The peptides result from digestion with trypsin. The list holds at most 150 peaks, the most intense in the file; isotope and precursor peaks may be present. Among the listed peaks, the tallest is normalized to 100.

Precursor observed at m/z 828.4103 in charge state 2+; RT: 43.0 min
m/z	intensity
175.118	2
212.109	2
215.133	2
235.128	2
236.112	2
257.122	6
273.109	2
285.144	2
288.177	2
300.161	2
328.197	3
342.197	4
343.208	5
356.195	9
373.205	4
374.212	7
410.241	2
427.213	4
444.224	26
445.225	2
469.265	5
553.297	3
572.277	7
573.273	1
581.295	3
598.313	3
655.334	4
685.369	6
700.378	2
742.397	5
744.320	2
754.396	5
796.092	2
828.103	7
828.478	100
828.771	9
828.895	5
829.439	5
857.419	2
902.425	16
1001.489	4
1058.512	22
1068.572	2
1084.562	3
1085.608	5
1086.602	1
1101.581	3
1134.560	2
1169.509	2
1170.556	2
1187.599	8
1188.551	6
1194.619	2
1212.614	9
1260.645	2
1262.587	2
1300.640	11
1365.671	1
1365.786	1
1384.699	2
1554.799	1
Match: AANVLEGVC[+57.0215]GLQPGDR
Reliability: 0.99
Precursor mass error: -2.2 ppm; Matched intensity: 39%; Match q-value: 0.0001; Measured neutral mass: 1654.806 Da; Order not fixed by the main ion series: A1-N3, L5-E6, P13-D15
Annotated peaks: {"175.118": "y1", "444.224": "y4", "572.277": "y5", "685.369": "y6", "742.397": "y7", "902.425": "y8", "1001.489": "y9", "1058.512": "y10", "1300.640": "y12", "257.122": "b3", "356.195": "b4", "598.313": "b6", "655.334": "b7", "754.396": "b8", "1084.562": "b11", "1212.614": "b12", "581.295": "b6-NH3", "1194.619": "b12-H2O", "445.225": "y4+i"}